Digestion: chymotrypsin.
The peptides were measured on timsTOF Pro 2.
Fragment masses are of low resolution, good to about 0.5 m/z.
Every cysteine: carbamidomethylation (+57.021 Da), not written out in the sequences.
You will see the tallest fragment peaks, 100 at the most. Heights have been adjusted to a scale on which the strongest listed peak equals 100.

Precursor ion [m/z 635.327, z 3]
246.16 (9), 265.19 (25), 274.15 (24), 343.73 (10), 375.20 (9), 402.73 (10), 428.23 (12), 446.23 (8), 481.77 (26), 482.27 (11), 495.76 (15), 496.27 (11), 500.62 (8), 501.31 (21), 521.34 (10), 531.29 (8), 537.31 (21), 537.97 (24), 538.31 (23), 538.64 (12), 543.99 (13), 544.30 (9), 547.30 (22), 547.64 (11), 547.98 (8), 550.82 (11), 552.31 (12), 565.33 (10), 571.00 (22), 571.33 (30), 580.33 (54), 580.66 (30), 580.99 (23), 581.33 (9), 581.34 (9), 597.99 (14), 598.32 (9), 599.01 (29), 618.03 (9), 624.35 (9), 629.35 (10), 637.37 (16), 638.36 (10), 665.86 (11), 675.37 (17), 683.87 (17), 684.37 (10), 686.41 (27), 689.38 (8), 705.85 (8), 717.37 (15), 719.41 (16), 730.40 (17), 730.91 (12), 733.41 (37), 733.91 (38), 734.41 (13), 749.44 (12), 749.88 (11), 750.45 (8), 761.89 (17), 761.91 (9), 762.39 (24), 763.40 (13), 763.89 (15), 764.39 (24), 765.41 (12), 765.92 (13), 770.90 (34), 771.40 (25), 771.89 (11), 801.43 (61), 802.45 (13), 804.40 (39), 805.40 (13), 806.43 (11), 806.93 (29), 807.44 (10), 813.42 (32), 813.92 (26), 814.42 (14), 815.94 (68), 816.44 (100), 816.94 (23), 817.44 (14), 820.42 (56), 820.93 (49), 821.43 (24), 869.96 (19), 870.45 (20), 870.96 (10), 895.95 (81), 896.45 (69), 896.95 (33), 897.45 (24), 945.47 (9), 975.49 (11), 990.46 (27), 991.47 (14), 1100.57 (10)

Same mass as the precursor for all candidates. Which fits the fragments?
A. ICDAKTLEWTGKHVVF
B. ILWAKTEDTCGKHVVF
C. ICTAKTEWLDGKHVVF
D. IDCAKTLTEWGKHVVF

Which one? C, ICTAKTEWLDGKHVVF. b and y ions with a match: 14 for A, 11 for B, 25 for C and 12 for D.

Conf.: 99%
Matched peaks: 895.95: y15^2+, 815.94: y14^2+, 801.43: y7, 820.42: b14^2+, 580.33: b15^3+, 804.40: b7, 770.90: b13^2+, 686.41: y6, 990.46: b8, 265.19: y2, 274.15: b2, 501.31: y4, 869.96: b15^2+, 675.37: b6, 495.76: b8^2+, 991.47: b8 iso1, 802.45: y7 iso1, 805.40: b7 iso1, 552.31: b9^2+, 428.23: b4-H2O, 550.82: y9^2+, 665.86: y11^2+, 629.35: y5, 1100.57: y9, 402.73: b7^2+, 375.20: b3, 246.16: a2, 446.23: b4